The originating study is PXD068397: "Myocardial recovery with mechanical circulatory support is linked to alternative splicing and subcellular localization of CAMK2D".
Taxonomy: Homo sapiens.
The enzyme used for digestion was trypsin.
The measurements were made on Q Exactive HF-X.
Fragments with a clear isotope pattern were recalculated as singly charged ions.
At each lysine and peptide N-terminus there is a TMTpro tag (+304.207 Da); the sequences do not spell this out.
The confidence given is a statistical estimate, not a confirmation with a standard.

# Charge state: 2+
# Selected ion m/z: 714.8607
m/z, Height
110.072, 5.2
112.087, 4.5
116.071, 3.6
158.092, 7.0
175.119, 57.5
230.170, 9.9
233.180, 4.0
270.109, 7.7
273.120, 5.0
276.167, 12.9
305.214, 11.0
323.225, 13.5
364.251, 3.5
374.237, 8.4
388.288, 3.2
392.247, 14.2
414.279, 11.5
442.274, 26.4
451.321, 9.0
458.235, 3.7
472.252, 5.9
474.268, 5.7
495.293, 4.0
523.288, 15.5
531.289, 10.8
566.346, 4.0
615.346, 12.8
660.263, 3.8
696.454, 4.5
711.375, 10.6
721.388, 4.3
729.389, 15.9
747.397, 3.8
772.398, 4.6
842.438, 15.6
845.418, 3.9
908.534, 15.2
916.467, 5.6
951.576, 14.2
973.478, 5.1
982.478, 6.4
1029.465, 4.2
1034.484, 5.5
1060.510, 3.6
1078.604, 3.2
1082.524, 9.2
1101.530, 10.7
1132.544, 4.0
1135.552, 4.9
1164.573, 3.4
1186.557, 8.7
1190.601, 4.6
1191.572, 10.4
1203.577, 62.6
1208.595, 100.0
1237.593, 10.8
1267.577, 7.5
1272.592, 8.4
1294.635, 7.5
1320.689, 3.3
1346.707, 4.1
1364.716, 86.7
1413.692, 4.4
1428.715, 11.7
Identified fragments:
175.119: y1
474.268: y4
392.247: b1
523.288: b2
721.388: b4
158.092: y1-NH3
273.120: y2-NH3
842.438: y8-CH4SO
973.478: y9-CH4SO
1190.601: b9-CH4SO
364.251: a1
495.293: a2
1428.715: p
112.087: immonium R-NH3
305.214: intact tag
Peptide call: SMPTSM[Oxidation]ALDR (prob. 0.99)
Elemental formula: C52[13C]7H102N14[15N]2O20S2 | Bonds covered: 5 of 9